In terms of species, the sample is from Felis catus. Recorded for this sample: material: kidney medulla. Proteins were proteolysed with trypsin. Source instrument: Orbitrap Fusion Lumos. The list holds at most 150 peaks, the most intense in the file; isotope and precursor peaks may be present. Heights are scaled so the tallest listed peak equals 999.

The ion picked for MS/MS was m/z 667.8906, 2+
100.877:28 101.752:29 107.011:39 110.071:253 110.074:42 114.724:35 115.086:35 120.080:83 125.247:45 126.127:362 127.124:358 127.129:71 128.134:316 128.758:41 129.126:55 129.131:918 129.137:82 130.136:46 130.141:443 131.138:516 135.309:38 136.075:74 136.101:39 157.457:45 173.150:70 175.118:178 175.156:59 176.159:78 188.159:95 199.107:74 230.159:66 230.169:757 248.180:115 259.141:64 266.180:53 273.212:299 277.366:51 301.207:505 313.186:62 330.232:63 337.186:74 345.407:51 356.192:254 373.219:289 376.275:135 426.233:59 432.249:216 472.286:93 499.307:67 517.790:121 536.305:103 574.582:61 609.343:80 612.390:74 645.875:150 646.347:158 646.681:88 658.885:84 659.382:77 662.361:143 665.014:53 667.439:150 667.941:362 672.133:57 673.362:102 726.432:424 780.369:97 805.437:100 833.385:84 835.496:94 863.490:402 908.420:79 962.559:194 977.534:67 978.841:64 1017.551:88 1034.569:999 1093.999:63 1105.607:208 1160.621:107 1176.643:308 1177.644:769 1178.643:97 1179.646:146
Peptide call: [+229.1629]-APTLNHVPTR, firm
Mods: a TMT 6/10/11-plex tag on the N-terminus
Formula: C56[13C]4H100N17[15N]O16
Monoisotopic mass: 1333.7669 Da
Precursor error: -0.2 ppm
Explained intensity: 64%
Cleavages seen: 7 of 9
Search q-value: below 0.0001
Protein: Cadherin domain-containing protein (CDH16, A0ABI7W4K3)
Location: 664-673
Order not shown by the fragments: P2-T3, P8-T9
Fragment ions: 1034.569 [y9] | 129.131 [reporter ion] | 230.169 [cleaved tag] | 131.138 [reporter ion] | 301.207 [b1] | 130.141 [reporter ion] | 726.432 [b5] | 863.490 [b6] | 126.127 [reporter ion] | 127.124 [reporter ion] | 128.134 [reporter ion] | 273.212 [a1] | 373.219 [y3] | 356.192 [y3-NH3] | 110.071 [imm H] | 432.249 [b6(2+)] | 962.559 [b7] | 175.118 [y1] | 662.361 [int PTLNHV] | 517.790 [y9(2+)] | 835.496 [a6] | 472.286 [y4] | 1017.551 [y9-NH3] | 658.885 [prec-H2O(2+)] | 129.137 [reporter ion] | 609.343 [y5] | 659.382 [prec-H2O(2+) isotope] | 612.390 [b4] | 199.107 [int PT] | 127.129 [reporter ion] | 499.307 [b3] | 259.141 [y2-NH3] | 426.233 [int PTLN] | 129.126 [reporter ion] | 130.136 [reporter ion]